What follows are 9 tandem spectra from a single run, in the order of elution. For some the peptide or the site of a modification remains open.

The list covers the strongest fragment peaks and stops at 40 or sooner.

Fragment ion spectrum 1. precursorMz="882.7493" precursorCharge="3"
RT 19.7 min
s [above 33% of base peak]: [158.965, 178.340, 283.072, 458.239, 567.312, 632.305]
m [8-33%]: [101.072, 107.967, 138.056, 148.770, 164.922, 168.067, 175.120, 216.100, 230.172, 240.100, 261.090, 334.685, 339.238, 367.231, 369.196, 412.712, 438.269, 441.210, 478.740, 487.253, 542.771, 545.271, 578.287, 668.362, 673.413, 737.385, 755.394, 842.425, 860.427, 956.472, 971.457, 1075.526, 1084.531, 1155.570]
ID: [TMT6plex]-HAETSSGGQAASSQEQ[Deamidated]ARSSPGER via the M+1 peak
Estimated confidence: 0.70
Lower-ranked matches: [TMT6plex]-HAETSSGGQAASSQ[Deamidated]EQARSSPGER via the M+1 peak [0.15]
Observed mass: 2645.226 Da (M+1 peak)
What each peak is (best match):
  101.072 immonium Q
  175.120 y(1)
  216.100 internal SQ
  230.172 tag ion
  334.685 b(4)^2
  339.238 a(1)
  367.231 b(1)
  369.196 b(5)-H2O^2
  412.712 b(6)-H2O^2
  438.269 b(2)
  441.210 y(4)-NH3
  458.239 y(4)
  478.740 b(8)^2
  542.771 b(9)^2
  545.271 y(5)
  567.312 b(3)
  578.287 b(10)^2
  632.305 y(6)
  668.362 b(4)
  737.385 b(5)-H2O
  755.394 b(5)
  842.425 b(6)
  956.472 b(8)
  971.457 y(9)-NH3
  1084.531 b(9)
  1155.570 b(10)

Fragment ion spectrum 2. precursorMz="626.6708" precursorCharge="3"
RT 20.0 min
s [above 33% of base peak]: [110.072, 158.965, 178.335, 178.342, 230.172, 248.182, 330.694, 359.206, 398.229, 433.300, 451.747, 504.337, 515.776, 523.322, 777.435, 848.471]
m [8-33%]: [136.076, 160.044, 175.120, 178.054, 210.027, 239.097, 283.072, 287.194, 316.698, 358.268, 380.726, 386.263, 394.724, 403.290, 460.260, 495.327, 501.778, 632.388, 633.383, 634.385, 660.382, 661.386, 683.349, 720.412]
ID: [TMT6plex]-GVHHGANQAGSEAGK[TMT6plex]
Estimated confidence: 0.99
Precursor error: -0.2 ppm
Observed mass: 1876.991 Da
What each peak is:
  110.072 immonium H
  230.172 tag ion
  287.194 b(1)
  330.694 b(4)^2
  358.268 a(2)
  359.206 b(5)^2
  386.263 b(2)
  394.724 b(6)^2
  433.300 y(2)
  451.747 b(7)^2
  495.327 a(3)
  504.337 y(3)
  515.776 b(8)^2
  523.322 b(3)
  632.388 a(4)
  633.383 y(4)
  660.382 b(4)
  720.412 y(5)
  777.435 y(6)
  848.471 y(7)

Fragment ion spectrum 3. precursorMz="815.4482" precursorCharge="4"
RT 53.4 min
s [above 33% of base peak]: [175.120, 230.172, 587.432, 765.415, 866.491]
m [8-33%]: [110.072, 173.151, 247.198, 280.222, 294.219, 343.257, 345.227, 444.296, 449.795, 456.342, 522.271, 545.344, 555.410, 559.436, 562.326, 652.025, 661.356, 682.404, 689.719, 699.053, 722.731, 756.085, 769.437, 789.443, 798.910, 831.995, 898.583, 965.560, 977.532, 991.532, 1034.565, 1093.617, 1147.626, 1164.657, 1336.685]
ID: [TMT6plex]-K[TMT6plex]PVDEYK[TMT6plex]DC[Carbamidomethyl]HLAQVPSHTVVAR, carrying a sodium ion in place of a proton (+21.982 Da) at an undetermined site
Estimated confidence: 0.90
Observed mass: 3257.764 Da
What each peak is:
  110.072 immonium H
  175.120 y(1)
  230.172 tag ion
  294.219 b(1)^2
  345.227 y(3)
  444.296 y(4)
  449.795 b(4)^2
  522.271 internal PSHTV
  545.344 y(5)
  559.436 a(1)
  562.326 b(8)^3
  587.432 b(1)
  661.356 b(10)^3
  682.404 y(6)
  699.053 b(11)^3
  722.731 b(12)^3
  765.415 b(13)^3
  769.437 y(7)
  866.491 y(8)
  898.583 b(4)
  965.560 y(9)
  991.532 b(10)^2
  1093.617 y(10)
  1147.626 b(13)^2
  1164.657 y(11)
  1336.685 y(21)^2

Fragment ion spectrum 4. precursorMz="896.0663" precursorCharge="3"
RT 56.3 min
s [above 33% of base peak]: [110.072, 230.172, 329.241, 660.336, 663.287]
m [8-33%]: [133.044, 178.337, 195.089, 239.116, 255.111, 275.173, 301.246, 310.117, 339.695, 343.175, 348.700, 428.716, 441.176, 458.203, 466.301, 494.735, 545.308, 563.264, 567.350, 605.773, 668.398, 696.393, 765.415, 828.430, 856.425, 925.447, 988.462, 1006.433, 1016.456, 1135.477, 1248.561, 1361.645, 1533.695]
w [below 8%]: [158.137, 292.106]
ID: [TMT6plex]-VHTEC[Carbamidomethyl]C[Carbamidomethyl]HGDLLEC[Carbamidomethyl]ADDRADLA
Estimated confidence: 0.99
Precursor error: -0.5 ppm
Observed mass: 2685.177 Da
What each peak is:
  110.072 immonium H
  133.044 immonium C(cam)
  195.089 internal HG
  230.172 tag ion
  239.116 internal HT
  275.173 b(3)-H2O^2
  301.246 a(1)
  310.117 internal HGD
  329.241 b(1)
  339.695 b(4)-H2O^2
  343.175 internal DRA
  348.700 b(4)^2
  428.716 b(5)^2
  458.203 internal ADDR
  466.301 b(2)
  545.308 y(5)
  567.350 b(3)
  605.773 b(8)^2
  660.336 y(6)
  663.287 b(9)^2
  668.398 a(4)
  696.393 b(4)
  828.430 a(5)
  856.425 b(5)
  988.462 a(6)
  1006.433 y(9)
  1016.456 b(6)
  1135.477 y(10)
  1248.561 y(11)
  1361.645 y(12)
  1533.695 y(14)

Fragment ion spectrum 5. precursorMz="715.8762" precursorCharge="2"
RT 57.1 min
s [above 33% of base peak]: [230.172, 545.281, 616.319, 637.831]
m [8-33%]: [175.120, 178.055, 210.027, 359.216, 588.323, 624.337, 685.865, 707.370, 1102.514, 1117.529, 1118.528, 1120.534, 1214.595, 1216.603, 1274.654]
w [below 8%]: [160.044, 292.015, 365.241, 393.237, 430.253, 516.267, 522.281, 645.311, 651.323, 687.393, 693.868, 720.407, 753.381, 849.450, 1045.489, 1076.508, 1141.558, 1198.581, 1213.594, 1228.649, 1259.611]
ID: no reliable match
Observed mass: 1429.738 Da

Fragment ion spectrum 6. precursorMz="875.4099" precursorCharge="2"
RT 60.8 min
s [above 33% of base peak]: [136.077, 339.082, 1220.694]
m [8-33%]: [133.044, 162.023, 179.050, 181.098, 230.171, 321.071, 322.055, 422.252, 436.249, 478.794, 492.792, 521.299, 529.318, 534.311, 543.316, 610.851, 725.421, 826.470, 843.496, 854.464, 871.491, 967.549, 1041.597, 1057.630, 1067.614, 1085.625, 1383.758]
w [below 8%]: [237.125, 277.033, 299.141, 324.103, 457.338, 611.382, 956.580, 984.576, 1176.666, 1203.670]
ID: [TMT6plex]-LRENELTYYC[Carbamidomethyl]C[Carbamidomethyl]
Estimated confidence: 0.99
Precursor error: -0.7 ppm
Observed mass: 1748.805 Da
What each peak is:
  133.044 immonium C(cam)
  136.077 immonium Y
  179.050 y(1)
  230.171 tag ion
  321.071 y(2)-H2O
  324.103 internal YC[Carbamidomethyl]
  339.082 y(2)
  436.249 b(5)^2
  492.792 b(6)^2
  534.311 b(7)-H2O^2
  543.316 b(7)^2
  611.382 b(3)-NH3
  725.421 b(4)-NH3
  843.496 a(5)
  854.464 b(5)-NH3
  871.491 b(5)
  956.580 a(6)
  967.549 b(6)-NH3
  984.576 b(6)
  1057.630 a(7)
  1067.614 b(7)-H2O
  1085.625 b(7)

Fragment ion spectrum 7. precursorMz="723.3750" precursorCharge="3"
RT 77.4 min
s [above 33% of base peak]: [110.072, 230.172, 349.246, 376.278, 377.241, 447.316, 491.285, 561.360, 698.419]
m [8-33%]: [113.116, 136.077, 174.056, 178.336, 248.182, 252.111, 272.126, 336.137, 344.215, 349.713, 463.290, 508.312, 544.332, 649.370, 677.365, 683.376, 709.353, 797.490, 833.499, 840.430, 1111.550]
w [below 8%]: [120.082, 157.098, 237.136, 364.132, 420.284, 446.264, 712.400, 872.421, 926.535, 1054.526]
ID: none found
Observed mass: 2167.103 Da

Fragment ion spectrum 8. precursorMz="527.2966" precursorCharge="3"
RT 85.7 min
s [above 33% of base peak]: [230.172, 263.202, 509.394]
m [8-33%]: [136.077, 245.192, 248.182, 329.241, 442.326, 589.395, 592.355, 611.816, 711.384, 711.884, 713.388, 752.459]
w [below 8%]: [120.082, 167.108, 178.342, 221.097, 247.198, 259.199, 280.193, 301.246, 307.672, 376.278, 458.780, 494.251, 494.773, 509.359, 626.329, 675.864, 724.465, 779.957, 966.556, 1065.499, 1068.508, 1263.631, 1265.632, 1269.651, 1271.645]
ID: [TMT6plex]-VLFYVDSEK[TMT6plex] + a sodium ion in place of a proton (+21.982 Da) (site open)
Estimated confidence: 0.90
Observed mass: 1578.868 Da
What each peak is:
  120.082 immonium F
  136.077 immonium Y
  230.172 tag ion
  301.246 a(1)
  329.241 b(1)
  376.278 y(1)
  442.326 b(2)
  589.395 b(3)
  592.355 y(3)
  626.329 y(8)^2
  724.465 a(4)
  752.459 b(4)

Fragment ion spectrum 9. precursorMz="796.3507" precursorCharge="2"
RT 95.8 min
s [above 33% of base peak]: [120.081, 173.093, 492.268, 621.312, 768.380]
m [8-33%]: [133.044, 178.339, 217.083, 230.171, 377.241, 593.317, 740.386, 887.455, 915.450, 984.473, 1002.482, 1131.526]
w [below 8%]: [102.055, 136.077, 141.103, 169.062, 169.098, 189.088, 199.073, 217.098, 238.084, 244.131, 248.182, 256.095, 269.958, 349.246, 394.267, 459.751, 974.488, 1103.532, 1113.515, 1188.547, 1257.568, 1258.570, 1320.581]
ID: [TMT6plex]-FDEFFSEGC[Carbamidomethyl]APG
Estimated confidence: 0.99
Precursor error: +0.3 ppm
Observed mass: 1590.687 Da
What each peak is:
  102.055 immonium E
  120.081 immonium F
  133.044 immonium C(cam)
  141.103 internal AP-CO
  169.098 internal AP
  173.093 y(2)
  189.088 internal SE-CO
  199.073 internal SE-H2O
  217.083 internal SE
  230.171 tag ion
  244.131 y(3)
  349.246 a(1)
  377.241 b(1)
  492.268 b(2)
  593.317 a(3)
  621.312 b(3)
  740.386 a(4)
  768.380 b(4)
  887.455 a(5)
  915.450 b(5)
  974.488 a(6)
  984.473 b(6)-H2O
  1002.482 b(6)
  1103.532 a(7)
  1113.515 b(7)-H2O
  1131.526 b(7)
  1188.547 b(8)

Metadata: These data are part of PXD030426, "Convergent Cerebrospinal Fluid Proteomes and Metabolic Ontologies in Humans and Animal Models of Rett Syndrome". The study's record names Homo sapiens and Rattus norvegicus. Digested with trypsin. Measured on Orbitrap Fusion Lumos (HCD).